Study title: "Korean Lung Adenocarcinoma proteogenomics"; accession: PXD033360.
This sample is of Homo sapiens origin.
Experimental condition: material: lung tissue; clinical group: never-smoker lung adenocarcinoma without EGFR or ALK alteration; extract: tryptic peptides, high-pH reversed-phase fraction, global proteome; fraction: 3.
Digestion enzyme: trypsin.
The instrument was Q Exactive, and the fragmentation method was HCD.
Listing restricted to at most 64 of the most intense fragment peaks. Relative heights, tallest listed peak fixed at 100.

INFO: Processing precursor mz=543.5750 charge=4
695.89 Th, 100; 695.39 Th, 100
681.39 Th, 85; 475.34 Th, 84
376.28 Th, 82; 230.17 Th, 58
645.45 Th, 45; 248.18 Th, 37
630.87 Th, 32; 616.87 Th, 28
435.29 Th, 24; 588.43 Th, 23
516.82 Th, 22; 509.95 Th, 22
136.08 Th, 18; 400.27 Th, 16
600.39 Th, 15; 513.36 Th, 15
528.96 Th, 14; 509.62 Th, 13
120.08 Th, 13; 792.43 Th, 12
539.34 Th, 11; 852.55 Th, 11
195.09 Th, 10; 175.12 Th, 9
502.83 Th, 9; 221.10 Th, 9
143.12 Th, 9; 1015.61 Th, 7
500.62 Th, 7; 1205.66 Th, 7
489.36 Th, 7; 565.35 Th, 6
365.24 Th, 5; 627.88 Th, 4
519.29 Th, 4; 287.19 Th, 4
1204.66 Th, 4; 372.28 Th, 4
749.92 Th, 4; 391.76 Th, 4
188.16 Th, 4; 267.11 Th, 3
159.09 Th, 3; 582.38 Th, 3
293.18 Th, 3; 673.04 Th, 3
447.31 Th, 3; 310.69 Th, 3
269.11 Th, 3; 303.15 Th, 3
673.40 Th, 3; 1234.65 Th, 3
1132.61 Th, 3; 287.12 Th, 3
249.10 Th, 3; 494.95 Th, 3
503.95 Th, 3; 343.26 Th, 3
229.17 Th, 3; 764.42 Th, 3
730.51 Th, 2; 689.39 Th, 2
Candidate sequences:
1. [TMT6plex]-GLLSIRYPMEHGIVK[TMT6plex] (firm, 99%)
Modified residues: a TMT 6/10/11-plex tag on the N-terminus and a TMT 6/10/11-plex tag on K15
Calculated mass: 2170.2702 Da
Precursor mass error: +0.3 ppm
Explained intensity: 70%
Cleavages seen: 13 of 14
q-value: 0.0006
Protein: Alpha-centractin (ACTR1A, P61163)
Location: 67-81
Species: Homo sapiens
Residues the ladder does not order: I5-R6
Ions assigned:
136.08: immonium Y
195.09: internal HG
230.17: whole tag
249.10: internal EH-H2O
267.11: internal EH
287.19: b(1)
372.28: a(2)
376.28: y(1)
391.76: y(5)^2
400.27: b(2)
435.29: b(6)^2
475.34: y(2)
509.62: b(11)^3
509.95: b(11)^3 13C
513.36: b(3)
516.82: b(7)^2
565.35: b(8)^2
582.38: b(4)-H2O
588.43: y(3)
600.39: b(4)
630.87: b(9)^2
645.45: y(4)
695.39: b(10)^2
695.89: b(10)^2 13C
792.43: b(12)^2
852.55: b(6)-NH3
1015.61: b(7)-NH3